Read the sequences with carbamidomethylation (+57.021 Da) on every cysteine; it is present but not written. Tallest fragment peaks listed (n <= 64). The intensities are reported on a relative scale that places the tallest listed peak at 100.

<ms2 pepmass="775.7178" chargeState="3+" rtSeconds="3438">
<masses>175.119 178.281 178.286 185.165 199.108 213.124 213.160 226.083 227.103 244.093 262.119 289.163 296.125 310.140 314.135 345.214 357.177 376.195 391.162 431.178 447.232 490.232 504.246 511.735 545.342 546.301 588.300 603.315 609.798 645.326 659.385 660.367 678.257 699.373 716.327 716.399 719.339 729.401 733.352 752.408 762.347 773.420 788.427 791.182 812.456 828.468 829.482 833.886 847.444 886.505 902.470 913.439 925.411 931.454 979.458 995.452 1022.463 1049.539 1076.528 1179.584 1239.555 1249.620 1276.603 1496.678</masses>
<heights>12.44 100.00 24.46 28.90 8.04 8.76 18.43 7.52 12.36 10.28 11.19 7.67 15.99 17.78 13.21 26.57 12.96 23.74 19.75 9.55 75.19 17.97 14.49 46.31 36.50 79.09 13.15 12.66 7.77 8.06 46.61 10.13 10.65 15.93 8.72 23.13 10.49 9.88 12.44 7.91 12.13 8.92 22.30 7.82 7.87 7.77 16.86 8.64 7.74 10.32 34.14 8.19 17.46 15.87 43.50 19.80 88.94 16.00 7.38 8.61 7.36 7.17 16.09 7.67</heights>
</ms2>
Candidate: FATNGIELTEAEFNELVASNR [very strong, 99%]
Calculated mass: 2324.1285 Da | Intensity explained: 34% | Cleavages seen: 11 of 20
Assigned peaks: y5 = 546.301 | y4 = 447.232 | y6 = 659.385 | y8 = 902.470 | y3 = 376.195 | y7 = 788.427 | int EFN = 391.162 | b12 = 1276.603 | y9 = 1049.539 | int FNEL = 504.246 | int NEL = 357.177 | y1 = 175.119 | b7 = 733.352 | int TEAE = 431.178 | b7-NH3 = 716.327 | y2 = 289.163 | b10 = 1076.528 | y11 = 1249.620

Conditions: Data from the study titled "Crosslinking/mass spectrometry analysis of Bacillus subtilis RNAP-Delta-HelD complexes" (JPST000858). Crosslinking mass spectrometry was used to probe how binding of the delta subunit and HelD reshapes Bacillus subtilis RNA polymerase. RNAP purified from a helD/rpoE deletion strain was assembled alone, with delta, with HelD, or with both. Each complex was crosslinked with sulfo-SDA and analysed unfractionated and as size-exclusion fractions enriched for crosslinked peptides. Sulfo-SDA photo-crosslinking, SDS-PAGE band excision, in-gel digestion, StageTip desalting; 10% injected directly, 90% SEC-fractionated (Superdex Peptide); C18 nanoLC, Orbitrap Fusion Lumos DDA, HCD, charge 3-7+. Protease for the digest: trypsin. Instrument of acquisition: Orbitrap Fusion Lumos.